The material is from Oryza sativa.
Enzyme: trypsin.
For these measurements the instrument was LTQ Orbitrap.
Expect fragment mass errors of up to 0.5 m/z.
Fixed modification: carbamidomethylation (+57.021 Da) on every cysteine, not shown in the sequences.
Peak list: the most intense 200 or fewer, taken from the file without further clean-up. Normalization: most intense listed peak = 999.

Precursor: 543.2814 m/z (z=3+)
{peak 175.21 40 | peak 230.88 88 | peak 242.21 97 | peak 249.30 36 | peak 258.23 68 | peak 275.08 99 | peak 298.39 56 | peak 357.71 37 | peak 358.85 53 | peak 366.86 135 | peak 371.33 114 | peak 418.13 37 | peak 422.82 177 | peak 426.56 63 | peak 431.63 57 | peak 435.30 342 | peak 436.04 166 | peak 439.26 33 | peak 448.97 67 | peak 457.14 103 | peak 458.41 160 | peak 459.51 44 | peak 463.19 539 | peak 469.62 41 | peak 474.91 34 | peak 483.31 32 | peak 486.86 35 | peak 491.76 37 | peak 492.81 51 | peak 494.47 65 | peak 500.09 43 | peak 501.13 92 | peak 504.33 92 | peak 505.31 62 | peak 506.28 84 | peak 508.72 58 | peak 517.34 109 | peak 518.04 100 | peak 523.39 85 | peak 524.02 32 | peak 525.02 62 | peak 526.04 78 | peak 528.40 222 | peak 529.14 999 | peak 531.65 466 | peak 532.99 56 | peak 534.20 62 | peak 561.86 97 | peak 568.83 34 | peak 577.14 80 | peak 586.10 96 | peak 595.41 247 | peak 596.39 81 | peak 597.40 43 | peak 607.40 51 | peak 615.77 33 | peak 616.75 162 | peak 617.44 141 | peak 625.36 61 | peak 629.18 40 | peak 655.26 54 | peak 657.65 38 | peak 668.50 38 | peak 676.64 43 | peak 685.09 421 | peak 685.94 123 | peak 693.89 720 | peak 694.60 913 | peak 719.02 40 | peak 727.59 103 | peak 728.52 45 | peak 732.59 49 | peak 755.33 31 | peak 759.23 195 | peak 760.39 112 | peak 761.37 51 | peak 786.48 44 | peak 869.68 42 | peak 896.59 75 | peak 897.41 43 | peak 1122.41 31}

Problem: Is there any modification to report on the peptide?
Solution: Negative.

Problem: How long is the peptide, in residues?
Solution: Peptide length = 13 residues.

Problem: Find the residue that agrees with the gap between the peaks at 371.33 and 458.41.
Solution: The interval measures 87.08 and matches serine (S), residue mass 87.03.

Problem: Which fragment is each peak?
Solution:
m/z 693.89: y11++
m/z 463.19: y11+++
m/z 685.09: y11-H2O++
m/z 435.30: y7++
m/z 595.41: y5
m/z 458.41: y4
m/z 366.86: y6++
m/z 371.33: y3
m/z 517.34: b8++
m/z 727.59: b12++
m/z 242.21: b2
m/z 586.10: b9++
m/z 596.39: y5 isotope
m/z 896.59: b7
m/z 448.97: b7++
m/z 625.36: y10++
m/z 492.81: y8++
m/z 732.59: y6
m/z 459.51: y4 isotope
m/z 897.41: b7 isotope
m/z 175.21: y1

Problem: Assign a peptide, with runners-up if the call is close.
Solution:
1. IKHQHDHHHSPVR - 99%

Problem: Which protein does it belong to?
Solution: HECT-type E3 ubiquitin transferase (OsJ_35924, B9GCX0), residues 3456 to 3468 (shared; other genes: 2).

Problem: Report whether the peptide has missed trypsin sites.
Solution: The sequence shows 1: after K2.